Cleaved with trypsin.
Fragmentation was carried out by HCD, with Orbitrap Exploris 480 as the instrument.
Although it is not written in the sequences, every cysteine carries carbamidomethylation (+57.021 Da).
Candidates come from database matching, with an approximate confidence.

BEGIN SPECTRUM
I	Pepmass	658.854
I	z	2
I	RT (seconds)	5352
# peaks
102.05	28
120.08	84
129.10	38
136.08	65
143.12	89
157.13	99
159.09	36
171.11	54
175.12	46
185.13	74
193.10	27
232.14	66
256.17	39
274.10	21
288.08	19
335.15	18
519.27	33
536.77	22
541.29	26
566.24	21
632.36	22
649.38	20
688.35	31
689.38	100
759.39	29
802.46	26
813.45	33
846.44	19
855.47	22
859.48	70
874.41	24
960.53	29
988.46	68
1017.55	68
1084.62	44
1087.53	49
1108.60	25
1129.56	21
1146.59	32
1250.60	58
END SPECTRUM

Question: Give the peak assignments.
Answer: 175.12 (y1), 335.15 (y2), 519.27 (y4), 632.36 (y5), 689.38 (y6), 802.46 (y7), 859.48 (y8), 960.53 (y9), 1017.55 (y10), 1146.59 (y11), 171.11 (b2), 1129.56 (y11-NH3), 143.12 (a2), 102.05 (immonium E)

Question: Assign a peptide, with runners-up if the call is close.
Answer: {"GIEGTGLGLAICR": "99%"}